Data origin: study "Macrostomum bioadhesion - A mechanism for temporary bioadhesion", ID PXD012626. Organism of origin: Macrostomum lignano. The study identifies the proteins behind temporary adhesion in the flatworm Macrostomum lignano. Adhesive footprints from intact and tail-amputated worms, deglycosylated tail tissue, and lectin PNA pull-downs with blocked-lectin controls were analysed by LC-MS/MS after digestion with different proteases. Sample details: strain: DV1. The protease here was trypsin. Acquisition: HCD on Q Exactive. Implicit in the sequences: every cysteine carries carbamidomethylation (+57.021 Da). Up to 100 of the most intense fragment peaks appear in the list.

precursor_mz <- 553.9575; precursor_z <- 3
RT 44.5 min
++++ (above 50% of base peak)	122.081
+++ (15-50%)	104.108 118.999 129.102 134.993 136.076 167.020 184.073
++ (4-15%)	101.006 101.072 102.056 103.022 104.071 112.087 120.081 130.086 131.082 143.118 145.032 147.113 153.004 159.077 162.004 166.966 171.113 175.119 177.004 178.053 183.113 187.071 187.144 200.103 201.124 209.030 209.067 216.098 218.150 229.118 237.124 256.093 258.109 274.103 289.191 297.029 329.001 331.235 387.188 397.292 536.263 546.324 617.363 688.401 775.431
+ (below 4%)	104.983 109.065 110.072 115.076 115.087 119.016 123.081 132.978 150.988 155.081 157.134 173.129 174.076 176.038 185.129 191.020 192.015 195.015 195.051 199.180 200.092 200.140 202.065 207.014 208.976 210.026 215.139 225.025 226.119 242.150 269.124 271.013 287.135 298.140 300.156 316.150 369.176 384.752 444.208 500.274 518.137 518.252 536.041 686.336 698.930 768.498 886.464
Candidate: IDSALGEAQSAASQLAK - highly likely
Molecular formula: C69H118N20O27
Calculated mass: 1658.8475 Da
Error: +1.9 ppm
Explained intensity: 19%
Bonds covered: 12 of 16
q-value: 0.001
Fragment annotation: 101.072 imm. Q, 102.056 imm. E, 129.102 y1-H2O, 130.086 y1-NH3, 147.113 y1, 200.140 y2-H2O, 201.124 a2, 218.150 y2, 229.118 b2, 298.140 b3-H2O, 316.150 b3, 331.235 y3, 369.176 b4-H2O, 387.188 b4, 500.274 b5, 546.324 y5, 617.363 y6, 686.336 b7, 688.401 y7, 775.431 y8, 886.464 y9-NH3